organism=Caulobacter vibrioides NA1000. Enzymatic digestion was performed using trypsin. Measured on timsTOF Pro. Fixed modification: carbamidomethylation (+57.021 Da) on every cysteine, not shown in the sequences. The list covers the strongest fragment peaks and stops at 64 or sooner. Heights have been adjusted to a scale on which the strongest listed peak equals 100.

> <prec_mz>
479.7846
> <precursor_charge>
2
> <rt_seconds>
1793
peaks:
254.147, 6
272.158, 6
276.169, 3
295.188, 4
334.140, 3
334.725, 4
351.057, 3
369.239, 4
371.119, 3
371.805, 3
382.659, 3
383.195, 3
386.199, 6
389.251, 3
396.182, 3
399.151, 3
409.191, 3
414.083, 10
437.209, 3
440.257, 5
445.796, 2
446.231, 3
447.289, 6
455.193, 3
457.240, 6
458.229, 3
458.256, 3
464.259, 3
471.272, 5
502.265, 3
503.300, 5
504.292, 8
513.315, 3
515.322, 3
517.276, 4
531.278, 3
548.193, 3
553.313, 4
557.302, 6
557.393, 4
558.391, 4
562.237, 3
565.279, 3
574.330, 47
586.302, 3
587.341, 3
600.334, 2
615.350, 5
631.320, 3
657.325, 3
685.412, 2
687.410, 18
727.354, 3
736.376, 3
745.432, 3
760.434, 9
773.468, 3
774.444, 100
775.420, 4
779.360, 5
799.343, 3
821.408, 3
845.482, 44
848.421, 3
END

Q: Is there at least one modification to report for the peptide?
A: Negative.

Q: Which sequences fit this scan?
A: IASLANLTR
Conf.: 0.99

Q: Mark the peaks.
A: b3-18 = 254.147, b3 = 272.158, y2 = 276.169, y3 = 389.251, parent-17^2 = 471.272, y4 = 503.300, y5-17 = 557.302, y5 = 574.330, y6 = 687.410, y7 = 774.444, y8 = 845.482